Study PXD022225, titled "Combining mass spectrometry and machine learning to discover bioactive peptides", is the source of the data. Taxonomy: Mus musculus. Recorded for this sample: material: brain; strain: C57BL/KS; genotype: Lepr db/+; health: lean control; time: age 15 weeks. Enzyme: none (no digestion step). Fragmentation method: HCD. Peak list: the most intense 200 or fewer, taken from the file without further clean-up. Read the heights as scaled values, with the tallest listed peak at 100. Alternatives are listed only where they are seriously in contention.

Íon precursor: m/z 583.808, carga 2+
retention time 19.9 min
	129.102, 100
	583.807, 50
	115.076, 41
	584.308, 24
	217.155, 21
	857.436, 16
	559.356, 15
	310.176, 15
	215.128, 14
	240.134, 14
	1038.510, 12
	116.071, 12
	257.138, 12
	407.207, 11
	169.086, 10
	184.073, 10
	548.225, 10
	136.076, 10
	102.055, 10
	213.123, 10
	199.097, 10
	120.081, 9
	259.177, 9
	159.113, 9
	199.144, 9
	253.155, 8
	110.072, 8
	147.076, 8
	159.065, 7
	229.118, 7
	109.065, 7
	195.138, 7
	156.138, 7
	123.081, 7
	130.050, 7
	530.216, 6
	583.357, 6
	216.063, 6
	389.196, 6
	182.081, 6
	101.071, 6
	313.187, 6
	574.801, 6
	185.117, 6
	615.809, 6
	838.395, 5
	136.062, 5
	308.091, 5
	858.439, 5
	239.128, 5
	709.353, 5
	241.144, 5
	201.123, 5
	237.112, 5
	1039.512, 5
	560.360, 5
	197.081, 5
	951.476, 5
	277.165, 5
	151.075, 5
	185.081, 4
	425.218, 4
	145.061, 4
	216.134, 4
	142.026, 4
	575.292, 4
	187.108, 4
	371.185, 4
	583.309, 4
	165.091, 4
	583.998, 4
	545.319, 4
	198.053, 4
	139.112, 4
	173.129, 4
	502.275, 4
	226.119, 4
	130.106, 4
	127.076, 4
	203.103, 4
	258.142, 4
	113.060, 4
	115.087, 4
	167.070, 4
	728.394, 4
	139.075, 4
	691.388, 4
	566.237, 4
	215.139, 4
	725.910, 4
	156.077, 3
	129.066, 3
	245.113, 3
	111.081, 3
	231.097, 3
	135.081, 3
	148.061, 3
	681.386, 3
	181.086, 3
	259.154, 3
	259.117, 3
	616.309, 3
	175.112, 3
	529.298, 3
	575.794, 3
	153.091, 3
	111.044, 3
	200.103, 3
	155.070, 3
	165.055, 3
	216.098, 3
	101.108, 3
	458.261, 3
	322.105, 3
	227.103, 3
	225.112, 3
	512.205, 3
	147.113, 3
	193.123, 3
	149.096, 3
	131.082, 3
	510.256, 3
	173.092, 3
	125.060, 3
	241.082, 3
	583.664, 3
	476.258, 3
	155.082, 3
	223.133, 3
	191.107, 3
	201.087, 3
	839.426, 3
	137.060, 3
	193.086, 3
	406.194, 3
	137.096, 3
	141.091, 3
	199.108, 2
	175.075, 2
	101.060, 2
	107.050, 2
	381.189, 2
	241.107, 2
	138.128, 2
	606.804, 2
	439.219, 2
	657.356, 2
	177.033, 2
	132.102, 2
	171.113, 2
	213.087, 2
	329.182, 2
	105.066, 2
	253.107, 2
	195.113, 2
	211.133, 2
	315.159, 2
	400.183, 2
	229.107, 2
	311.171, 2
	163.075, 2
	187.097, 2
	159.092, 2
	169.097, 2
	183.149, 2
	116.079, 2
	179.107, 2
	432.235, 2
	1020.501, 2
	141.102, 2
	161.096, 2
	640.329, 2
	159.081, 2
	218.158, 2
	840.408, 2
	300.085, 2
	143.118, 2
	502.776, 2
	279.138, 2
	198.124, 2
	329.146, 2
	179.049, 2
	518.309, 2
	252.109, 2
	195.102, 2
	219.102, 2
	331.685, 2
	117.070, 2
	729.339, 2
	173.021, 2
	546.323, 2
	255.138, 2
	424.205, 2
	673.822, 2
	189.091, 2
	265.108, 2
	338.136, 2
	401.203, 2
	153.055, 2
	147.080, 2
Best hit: KSLEAQAEKY
Probability correct: 0.90
Modifications: none
Monoisotopic mass: 1165.5979 Da
Backbone bonds with an ion: 9 of 9
Neutral mass: 1165.601 Da
Identified fragments: 182.081 is y1, 310.176 is y2, 439.219 is y3, 510.256 is y4, 709.353 is y6, 838.395 is y7, 951.476 is y8, 1038.510 is y9, 216.134 is b2, 458.261 is b4, 529.298 is b5, 657.356 is b6, 329.182 is b6^2, 728.394 is b7, 857.436 is b8, 1020.501 is y9-18, 198.124 is b2-18, 199.108 is b2-17, 640.329 is b6-17, 839.426 is b8-18, 840.408 is b8-17, 101.108 is a1, 574.801 is precursor-18^2, 575.292 is precursor-17^2, 583.807 is precursor^2, 101.071 is immonium Q, 102.055 is immonium E, 136.076 is immonium Y, 575.794 is precursor-17^2 13C, 584.308 is precursor^2 13C, 858.439 is b8 13C, 1039.512 is y9 13C